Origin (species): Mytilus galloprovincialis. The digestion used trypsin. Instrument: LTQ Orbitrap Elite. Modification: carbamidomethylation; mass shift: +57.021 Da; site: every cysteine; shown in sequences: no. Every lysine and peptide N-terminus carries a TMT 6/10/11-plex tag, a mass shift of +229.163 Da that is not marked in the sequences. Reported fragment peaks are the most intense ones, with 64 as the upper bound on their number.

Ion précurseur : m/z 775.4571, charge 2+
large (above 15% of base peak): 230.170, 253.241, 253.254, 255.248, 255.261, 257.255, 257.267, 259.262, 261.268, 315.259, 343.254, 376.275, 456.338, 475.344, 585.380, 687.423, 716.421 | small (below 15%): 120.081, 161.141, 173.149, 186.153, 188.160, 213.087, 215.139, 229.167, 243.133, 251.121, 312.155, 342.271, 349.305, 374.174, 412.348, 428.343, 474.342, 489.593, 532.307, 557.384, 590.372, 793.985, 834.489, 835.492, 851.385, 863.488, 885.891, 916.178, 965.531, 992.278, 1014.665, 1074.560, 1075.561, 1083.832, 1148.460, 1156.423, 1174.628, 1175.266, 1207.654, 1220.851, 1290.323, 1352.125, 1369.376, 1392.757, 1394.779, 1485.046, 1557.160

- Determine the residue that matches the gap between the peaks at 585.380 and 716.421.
  With a residue mass of 131.040, methionine (M) matches the gap of 131.041.

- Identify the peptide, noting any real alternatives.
  1. ILEMFPDVK (99%)

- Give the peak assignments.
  {"immonium F": 120.08, "tag ion": 230.17, "internal PDV": 312.16, "a1+": 315.26, "b1+": 343.25, "internal LEM": 374.17, "y1+": 376.28, "a2+": 428.34, "b2+": 456.34, "y2+": 475.34, "a3+": 557.38, "b3+": 585.38, "y3+": 590.37, "y4+": 687.42, "b4+": 716.42, "y5+": 834.49, "a5+": 835.49, "b5+": 863.49, "y6+": 965.53, "b7+": 1075.56, "b8+": 1174.63, "y8+": 1207.65}

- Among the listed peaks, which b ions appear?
  b1, b2, b3, b4, b5, b7 and b8.

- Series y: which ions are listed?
  y1, y2, y3, y4, y5, y6 and y8.